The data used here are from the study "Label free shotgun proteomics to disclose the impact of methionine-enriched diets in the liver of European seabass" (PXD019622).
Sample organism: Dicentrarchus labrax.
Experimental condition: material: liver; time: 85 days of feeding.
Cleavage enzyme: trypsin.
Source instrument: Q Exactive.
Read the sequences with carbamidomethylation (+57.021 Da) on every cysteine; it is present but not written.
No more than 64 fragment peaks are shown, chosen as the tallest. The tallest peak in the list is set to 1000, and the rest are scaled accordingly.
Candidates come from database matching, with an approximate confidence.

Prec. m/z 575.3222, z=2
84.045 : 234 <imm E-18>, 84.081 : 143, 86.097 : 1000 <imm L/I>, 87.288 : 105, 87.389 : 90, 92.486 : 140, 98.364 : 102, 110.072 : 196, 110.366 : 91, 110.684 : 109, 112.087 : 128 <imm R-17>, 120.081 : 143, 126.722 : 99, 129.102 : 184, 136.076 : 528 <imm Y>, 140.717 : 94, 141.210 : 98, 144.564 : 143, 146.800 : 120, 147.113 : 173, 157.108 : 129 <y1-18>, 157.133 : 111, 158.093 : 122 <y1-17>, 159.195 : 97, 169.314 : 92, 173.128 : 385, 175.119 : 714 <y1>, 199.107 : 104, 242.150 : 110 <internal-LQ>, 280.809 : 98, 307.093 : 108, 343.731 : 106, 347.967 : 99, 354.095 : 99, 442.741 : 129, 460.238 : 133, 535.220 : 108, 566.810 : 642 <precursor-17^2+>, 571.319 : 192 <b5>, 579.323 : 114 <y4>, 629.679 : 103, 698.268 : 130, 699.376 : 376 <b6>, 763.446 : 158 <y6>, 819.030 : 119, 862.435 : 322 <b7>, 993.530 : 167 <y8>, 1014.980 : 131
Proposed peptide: RTEALQYIR (almost certain)
Modifications: none | Bonds covered: 6 of 8 | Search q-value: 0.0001 | Taxon: Dicentrarchus labrax | Observed mass: 1148.630 Da